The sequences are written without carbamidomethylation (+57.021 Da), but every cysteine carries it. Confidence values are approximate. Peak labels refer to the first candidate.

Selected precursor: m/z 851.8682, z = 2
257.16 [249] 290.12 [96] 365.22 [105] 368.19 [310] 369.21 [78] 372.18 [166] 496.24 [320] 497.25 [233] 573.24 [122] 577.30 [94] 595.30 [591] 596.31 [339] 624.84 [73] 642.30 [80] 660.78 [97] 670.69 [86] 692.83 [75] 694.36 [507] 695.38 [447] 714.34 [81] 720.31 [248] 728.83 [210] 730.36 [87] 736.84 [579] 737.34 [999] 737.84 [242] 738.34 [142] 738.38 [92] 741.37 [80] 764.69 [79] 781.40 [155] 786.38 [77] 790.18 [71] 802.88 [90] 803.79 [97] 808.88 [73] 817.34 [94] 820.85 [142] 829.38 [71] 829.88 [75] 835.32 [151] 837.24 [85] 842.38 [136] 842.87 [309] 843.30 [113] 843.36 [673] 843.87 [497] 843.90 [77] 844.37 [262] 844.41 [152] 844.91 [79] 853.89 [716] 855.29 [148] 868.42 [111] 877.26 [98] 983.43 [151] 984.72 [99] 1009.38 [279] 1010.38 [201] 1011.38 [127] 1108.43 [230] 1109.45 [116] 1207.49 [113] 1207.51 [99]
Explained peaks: 257.16 -> y2 +TH, 372.18 -> y3 +D, 573.24 -> y5 +NS, 720.31 -> y6 +F, 835.32 -> y7 +D, 1009.38 -> y9 +SS, 1108.43 -> y10 +V, 1207.49 -> y11 +V, 736.84 -> y13++ +HQ, 368.19 -> b3 +TEH, 496.24 -> b4 +Q, 595.30 -> b5 +V, 694.36 -> b6 +V, 781.40 -> b7 +S, 868.42 -> b8 +S, 983.43 -> b9 +D, 817.34 -> y7-H2O, 577.30 -> b5-H2O, 842.87 -> p-H2O++, 369.21 -> b3 M+1, 1010.38 -> y9 M+1, 1109.45 -> y10 M+1
Matches:
1) TEHQVVSSDFNSDTH - 0.99
Chemical formula: C70H103N21O29 | Calculated mass: 1701.7231 Da | Precursor mass error: -0.7 ppm | Backbone bonds with an ion: 11 of 14 | Organism: Homo sapiens | Measured neutral mass: 1701.722 Da | Cleavage: one end was not made by the enzyme

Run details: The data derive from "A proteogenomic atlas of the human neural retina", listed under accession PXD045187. Taxon: Homo sapiens. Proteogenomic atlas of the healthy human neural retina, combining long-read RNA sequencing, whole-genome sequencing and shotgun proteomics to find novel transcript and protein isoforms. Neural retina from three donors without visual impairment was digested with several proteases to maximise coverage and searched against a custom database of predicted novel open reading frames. The enzyme used for digestion was chymotrypsin. The experiment used timsTOF Pro 2 as its mass spectrometer. MS2 resolution: low (0.5 m/z tolerance).